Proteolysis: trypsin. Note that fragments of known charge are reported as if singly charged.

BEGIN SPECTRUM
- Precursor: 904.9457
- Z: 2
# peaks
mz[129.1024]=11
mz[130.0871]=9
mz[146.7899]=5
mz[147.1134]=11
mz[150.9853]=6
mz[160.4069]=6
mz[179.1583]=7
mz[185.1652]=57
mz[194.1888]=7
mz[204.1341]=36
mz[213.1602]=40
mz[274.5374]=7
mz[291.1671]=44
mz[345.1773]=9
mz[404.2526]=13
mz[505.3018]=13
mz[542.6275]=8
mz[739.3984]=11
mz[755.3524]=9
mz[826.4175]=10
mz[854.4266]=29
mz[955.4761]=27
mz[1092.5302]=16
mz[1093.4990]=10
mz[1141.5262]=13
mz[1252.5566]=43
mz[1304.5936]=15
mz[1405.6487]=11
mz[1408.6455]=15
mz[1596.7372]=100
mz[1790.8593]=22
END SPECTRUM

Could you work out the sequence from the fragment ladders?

The 2+ precursor at m/z 904.9457 corresponds to a neutral mass of 1807.877 Da.

y series, read from the C-terminus, starting from water plus a proton (19.018):
y1 147.1134: +128.0956 = K
y2 204.1341: +57.0207 = G
y3 291.1671: +87.0330 = S
y4 404.2526: +113.0855 = L/I
y5 505.3018: +101.0492 = T
y7 739.3984: +234.0966 = possibly A + Y, or F + S, or H + P
y? 1092.5302: +353.1318 = residues left unassigned
y? 1252.5566: +160.0264 = C(+57.02)
y? 1408.6455: +156.0889 = possibly R, or G + V
y? 1596.7372: +188.0917 = possibly S + T
Between the last y ion and the whole peptide (MH+): 212.15 = possibly L/I + V

The b series is read from the N-terminus and starts from a proton (1.007):
b2 213.1602: +212.1529 = possibly L/I + V
b? 854.4266: +641.2664 = residues left unassigned
b? 955.4761: +101.0495 = T
b? 1141.5262: +186.0501 = possibly A + D, or E + G
b? 1304.5936: +163.0674 = Y
b? 1405.6487: +101.0551 = T

From b 854.4266, y 1092.5302 and the neutral mass: 137.07 = H
From b 955.4761, y 739.3984 and the neutral mass: 115.02 = D
From b 1141.5262, y 739.3984 and the neutral mass: 71.03 = A

Together the steps give (212.1529 Da)(188.0917 Da)(156.0889 Da)C[Carbamidomethyl]HTDAYTLSGK, with each open stretch written as its mass. Read L as L or I.

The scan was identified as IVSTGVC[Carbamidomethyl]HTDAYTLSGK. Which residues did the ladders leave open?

212.1529 = IV (calculated 212.152)
188.0917 = ST (calculated 188.080)
156.0889 = GV (calculated 156.090)
Calculated mass 1807.877 Da; observed 1807.877 Da.

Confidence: 99%
Annotation: 147.1134 (y1), 204.1341 (y2), 291.1671 (y3), 404.2526 (y4), 505.3018 (y5), 739.3984 (y7), 1092.5302 (y10), 1252.5566 (y11), 1408.6455 (y13), 755.3524 (y14^2), 1596.7372 (y15), 213.1602 (b2), 854.4266 (b8), 955.4761 (b9), 1141.5262 (b11), 1304.5936 (b12), 1405.6487 (b13), 129.1024 (y1-H2O), 130.0871 (y1-NH3), 185.1652 (a2), 345.1773 (internal VSTG)